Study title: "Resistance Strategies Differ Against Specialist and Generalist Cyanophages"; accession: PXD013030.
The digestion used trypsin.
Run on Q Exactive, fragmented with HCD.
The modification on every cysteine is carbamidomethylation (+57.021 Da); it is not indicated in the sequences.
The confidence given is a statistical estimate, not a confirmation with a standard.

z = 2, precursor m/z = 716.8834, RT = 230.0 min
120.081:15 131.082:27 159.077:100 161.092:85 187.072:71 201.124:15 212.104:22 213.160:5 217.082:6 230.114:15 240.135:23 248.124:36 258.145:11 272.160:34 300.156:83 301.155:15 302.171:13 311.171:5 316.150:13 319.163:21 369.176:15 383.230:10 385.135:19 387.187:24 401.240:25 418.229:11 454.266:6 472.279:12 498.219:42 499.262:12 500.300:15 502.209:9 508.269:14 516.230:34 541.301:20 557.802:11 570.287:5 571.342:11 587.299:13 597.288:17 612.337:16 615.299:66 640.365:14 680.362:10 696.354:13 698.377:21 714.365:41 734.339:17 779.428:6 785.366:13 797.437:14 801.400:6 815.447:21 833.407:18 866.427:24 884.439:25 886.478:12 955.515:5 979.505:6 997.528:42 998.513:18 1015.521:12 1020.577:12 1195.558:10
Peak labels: [(159.077, "a2"), (161.092, "y2"), (300.156, "b3"), (187.072, "b2"), (615.299, "b6"), (997.528, "b10-H2O"), (498.219, "b5-H2O"), (714.365, "b7"), (248.124, "y3"), (272.160, "a3"), (516.230, "b5"), (884.439, "b9-H2O"), (401.240, "internal-VSTL"), (387.187, "b4"), (240.135, "internal-VAS-H2O"), (319.163, "y4"), (597.288, "b6-H2O"), (369.176, "b4-H2O"), (201.124, "internal-IS"), (230.114, "y3-H2O"), (316.150, "internal-SEV"), (696.354, "b7-H2O"), (302.171, "internal-STL"), (418.229, "y5"), (258.145, "internal-VAS"), (217.082, "internal-SE"), (801.400, "b8"), (213.160, "internal-LV")]
Putative peptide: DAISEVVSTLVASAA 0.99
Mods: none
Formula: C61H105N15O24
Calculated mass: 1431.7457 Da
Mass error: +4.6 ppm
Backbone bonds with an ion: 11 of 14
Measured neutral mass: 1431.752 Da
Residues whose order the peaks leave open: D1-A2, T9-L10